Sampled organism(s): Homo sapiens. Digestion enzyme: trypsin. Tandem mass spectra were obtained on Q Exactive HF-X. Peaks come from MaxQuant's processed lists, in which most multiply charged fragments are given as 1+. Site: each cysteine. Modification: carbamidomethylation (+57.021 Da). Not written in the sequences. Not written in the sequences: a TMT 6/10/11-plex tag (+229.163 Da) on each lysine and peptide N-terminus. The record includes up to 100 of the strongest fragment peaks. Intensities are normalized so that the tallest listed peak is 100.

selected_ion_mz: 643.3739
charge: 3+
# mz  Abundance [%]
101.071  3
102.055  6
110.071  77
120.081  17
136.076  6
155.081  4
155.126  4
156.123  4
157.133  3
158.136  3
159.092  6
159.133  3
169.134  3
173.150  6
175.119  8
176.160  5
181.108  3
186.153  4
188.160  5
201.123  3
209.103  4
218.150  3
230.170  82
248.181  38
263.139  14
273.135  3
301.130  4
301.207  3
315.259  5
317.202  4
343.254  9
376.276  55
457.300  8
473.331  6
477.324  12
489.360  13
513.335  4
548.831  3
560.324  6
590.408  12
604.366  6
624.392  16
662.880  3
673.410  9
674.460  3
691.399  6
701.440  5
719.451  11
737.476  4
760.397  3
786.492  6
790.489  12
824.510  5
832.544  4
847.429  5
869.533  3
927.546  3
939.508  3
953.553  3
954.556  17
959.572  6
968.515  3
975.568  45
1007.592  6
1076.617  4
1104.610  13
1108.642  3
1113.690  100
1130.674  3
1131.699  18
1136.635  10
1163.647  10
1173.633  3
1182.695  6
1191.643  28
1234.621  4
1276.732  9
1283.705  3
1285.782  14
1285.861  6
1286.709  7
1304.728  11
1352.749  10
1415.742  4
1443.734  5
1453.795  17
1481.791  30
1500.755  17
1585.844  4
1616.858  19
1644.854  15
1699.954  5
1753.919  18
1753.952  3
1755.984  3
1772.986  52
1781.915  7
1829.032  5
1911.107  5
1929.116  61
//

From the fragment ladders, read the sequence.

Precursor neutral mass is 1927.100 Da (m/z 643.3739, charge state 3+).

y-ion series, C-terminus onward, starting at 19.018 (water plus a proton):
y1 376.276: +357.258 = K(+229.16)
y2 477.324: +101.048 = T
y3 624.392: +147.068 = F
y4 737.476: +113.084 = L/I
y5 824.510: +87.034 = S
y6 953.553: +129.043 = E
The gap from the last y ion to the whole peptide (MH+) is 974.55, which corresponds to an unresolved gap

The b ions, taken from the N-terminus, build up from a proton (1.007):
b1 317.202: +316.195 = S with the terminal +229.16
b2 674.460: +357.258 = K(+229.16)
b4 975.568: +301.108 = a gap, perhaps D + W
b5 1104.610: +129.042 = E
b6 1191.643: +87.033 = S
b7 1304.728: +113.085 = L/I
Subtracting water and the last b ion from MH+: 605.37 = an unresolved gap

Partial sequence: SK<gap 301.108>ESLFTK. L is written for L/I.

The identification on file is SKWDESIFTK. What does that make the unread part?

The gap of 301.108 is WD, calculated 301.106.
The peptide's calculated mass is 1927.102 Da.

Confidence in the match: almost certain, 99%
Matched peaks: 230.170 tag ion, 376.276 y1, 975.568 b4, 1191.643 b6, 120.081 imm(F), 624.392 y3, 1104.610 b5, 477.324 y2, 1304.728 b7, 1163.647 a6, 1276.732 a7, 1286.709 b7-H2O, 102.055 imm(E), 159.092 imm(W), 824.510 y5, 1076.617 a5, 832.544 a3, 317.202 b1, 737.476 y4, 953.553 y6, 1173.633 b6-H2O, 674.460 b2